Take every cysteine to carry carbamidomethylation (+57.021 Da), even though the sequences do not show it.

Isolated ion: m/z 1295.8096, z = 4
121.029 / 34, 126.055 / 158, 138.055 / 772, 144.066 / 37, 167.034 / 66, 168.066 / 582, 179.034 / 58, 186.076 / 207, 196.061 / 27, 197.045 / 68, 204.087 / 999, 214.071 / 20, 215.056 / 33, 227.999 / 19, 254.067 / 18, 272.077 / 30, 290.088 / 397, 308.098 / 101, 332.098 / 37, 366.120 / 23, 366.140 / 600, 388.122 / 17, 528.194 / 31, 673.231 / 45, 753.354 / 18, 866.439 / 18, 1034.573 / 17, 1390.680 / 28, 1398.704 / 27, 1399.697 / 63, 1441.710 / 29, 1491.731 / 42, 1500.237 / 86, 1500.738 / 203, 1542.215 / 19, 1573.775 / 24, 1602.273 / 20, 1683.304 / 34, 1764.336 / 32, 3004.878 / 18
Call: unknown
Neutral mass: 5179.209 Da

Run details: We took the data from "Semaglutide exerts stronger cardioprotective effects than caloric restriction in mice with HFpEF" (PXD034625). The biological source of the sample is Mus musculus. Sample conditions: material: blood plasma. Proteins were proteolysed with trypsin. Note that fragmentation was by HCD.